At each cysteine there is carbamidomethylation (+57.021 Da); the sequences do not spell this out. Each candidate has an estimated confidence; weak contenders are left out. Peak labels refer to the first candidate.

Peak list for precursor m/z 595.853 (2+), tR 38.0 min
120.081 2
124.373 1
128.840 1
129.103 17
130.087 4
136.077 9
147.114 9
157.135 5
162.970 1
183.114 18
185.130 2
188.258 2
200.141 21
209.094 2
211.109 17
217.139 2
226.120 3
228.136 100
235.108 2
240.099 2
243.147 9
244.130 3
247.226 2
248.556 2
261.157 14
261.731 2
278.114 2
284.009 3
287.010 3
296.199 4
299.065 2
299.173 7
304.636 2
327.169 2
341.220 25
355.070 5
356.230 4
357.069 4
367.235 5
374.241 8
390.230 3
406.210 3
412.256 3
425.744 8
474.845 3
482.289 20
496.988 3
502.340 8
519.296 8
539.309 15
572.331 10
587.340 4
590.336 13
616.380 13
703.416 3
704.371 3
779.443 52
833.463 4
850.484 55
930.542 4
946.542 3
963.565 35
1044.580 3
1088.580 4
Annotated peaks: [(147.114, "y1"), (261.157, "y2"), (374.241, "y3"), (502.340, "y4"), (616.380, "y5"), (779.443, "y6"), (390.230, "y6++"), (850.484, "y7"), (425.744, "y7++"), (963.565, "y8"), (482.289, "y8++"), (539.309, "y9++"), (228.136, "b2"), (341.220, "b3"), (412.256, "b4"), (930.542, "b8"), (1044.580, "b9"), (129.103, "y1-H2O"), (130.087, "y1-NH3"), (243.147, "y2-H2O"), (244.130, "y2-NH3"), (356.230, "y3-H2O"), (833.463, "y7-NH3"), (946.542, "y8-NH3"), (211.109, "b2-NH3"), (200.141, "a2"), (587.340, "prec-NH3++"), (157.135, "int. LA-CO"), (185.130, "int. LA"), (235.108, "int. AY"), (278.114, "int. YN"), (299.173, "int. NLA"), (406.210, "int. YNK"), (519.296, "int. YNKI"), (136.077, "imm. Y")]
Match: LNLAYNKINK
Probability: 99%
Runners-up: none
PTMs: none | Formula: C54H91N15O15 | Calculated mass: 1189.6819 Da | Share of listed intensity explained: 82% | Protein: Toll-like receptor 5 (TLR5, O60602) | Measured neutral mass: 1189.691 Da

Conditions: Derived from Homo sapiens. Fragmentation by HCD.